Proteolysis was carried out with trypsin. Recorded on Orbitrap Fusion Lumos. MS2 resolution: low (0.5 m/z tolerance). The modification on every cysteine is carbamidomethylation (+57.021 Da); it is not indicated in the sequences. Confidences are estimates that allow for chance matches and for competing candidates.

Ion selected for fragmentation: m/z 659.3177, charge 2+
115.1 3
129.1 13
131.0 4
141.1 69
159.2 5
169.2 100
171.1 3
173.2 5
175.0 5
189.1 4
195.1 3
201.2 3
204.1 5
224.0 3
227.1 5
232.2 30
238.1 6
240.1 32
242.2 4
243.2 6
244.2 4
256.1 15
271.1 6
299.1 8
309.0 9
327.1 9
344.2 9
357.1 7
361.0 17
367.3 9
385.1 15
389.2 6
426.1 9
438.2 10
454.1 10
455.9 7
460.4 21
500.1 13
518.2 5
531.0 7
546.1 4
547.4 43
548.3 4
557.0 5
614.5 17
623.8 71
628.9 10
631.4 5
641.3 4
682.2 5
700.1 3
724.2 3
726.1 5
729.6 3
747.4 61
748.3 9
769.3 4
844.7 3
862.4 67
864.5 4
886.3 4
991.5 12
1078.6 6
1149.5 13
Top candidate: APASEDSLSVEGR
Reliability: near certain, 99%
Modifications: none
Molecular formula: C53H88N16O23
Error: +0.0 ppm
Intensity explained: 70%
Cleavages seen: 11 of 12
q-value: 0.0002
Precursor neutral mass: 1316.621 Da
Peak annotations:
  169.2 b2
  623.8 y12²⁺
  141.1 a2
  862.4 y8
  747.4 y7
  547.4 y5
  240.1 b3
  232.2 y2
  460.4 y4
  361.0 y3
  1149.5 y11
  991.5 y9
  438.2 b5-H2O
  344.2 y3-NH3
  327.1 b4
  748.3 y7 13C
  309.0 b4-H2O
  299.1 a4
  1078.6 y10
  175.0 y1
  548.3 y5 13C